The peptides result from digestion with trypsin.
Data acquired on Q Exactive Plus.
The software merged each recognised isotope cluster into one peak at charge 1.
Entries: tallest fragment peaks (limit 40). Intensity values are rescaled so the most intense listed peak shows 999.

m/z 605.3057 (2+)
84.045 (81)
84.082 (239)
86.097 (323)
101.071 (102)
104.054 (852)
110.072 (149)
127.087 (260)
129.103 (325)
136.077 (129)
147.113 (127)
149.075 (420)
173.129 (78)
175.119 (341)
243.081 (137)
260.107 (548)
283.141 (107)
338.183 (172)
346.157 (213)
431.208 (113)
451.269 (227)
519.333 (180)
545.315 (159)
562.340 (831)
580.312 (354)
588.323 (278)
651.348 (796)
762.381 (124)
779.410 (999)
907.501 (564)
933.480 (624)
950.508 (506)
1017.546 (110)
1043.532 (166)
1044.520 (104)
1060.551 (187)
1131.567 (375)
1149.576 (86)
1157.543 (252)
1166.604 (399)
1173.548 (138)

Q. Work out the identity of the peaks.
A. y1 = 175.119, y2 = 338.183, y3 = 451.269, y4 = 580.312, y5 = 651.348, y6 = 779.410, y7 = 950.508, b2 = 260.107, b3 = 431.208, y6-NH3 = 762.381, y7-NH3 = 933.480, y8-H2O = 1060.551, b2-NH3 = 243.081, imm(E-H2O) = 84.045, imm(L/I) = 86.097, imm(Q) = 101.071, imm(M) = 104.054, imm(Y) = 136.077

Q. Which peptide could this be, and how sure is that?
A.
1. MQK[+43.0058]QAELYR: 90%

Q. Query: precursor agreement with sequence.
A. A theoretical m/z of 605.3059 puts the error at -0.3 ppm.